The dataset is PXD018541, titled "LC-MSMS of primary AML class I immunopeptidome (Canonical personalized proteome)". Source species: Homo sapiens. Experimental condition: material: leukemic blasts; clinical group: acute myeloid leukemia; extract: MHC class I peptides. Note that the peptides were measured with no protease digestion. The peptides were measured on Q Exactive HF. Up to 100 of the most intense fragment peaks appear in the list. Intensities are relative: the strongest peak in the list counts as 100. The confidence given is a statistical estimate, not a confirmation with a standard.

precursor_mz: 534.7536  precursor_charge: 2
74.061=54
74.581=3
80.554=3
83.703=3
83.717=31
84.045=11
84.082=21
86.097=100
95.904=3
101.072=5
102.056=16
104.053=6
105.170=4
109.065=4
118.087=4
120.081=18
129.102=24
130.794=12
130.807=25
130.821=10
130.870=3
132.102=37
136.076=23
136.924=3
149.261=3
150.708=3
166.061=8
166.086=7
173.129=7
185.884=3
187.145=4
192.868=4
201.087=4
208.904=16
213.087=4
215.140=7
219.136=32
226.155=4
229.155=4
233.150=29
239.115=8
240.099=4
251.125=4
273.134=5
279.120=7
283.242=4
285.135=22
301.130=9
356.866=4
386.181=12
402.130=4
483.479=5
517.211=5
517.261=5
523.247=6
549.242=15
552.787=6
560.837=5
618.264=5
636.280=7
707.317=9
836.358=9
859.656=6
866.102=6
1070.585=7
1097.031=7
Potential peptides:
  FHTSYAETL (0.99)
Mods: none; Formula: C49H69N11O16; Monoisotopic mass: 1067.4924 Da; Intensity explained: 48%; Protein match: Microtubule-actin cross-linking factor 1, isoforms 1/2/3/4/5 (MACF1, Q9UPN3); Position in protein: 650-658; Species: Homo sapiens; Residues whose order the peaks leave open: F1-H2, S4-Y5
Explained peaks: {"L/I immonium": 86.097, "T immonium": 74.061, "y1": 132.102, "y2": 233.150, "Y immonium": 136.076, "b2": 285.135, "F immonium": 120.081, "E immonium": 102.056, "b3": 386.181, "E-H2O immonium": 84.045, "b7": 836.358, "b6": 707.317, "b5": 636.280, "y2-H2O": 215.140, "b5-H2O": 618.264}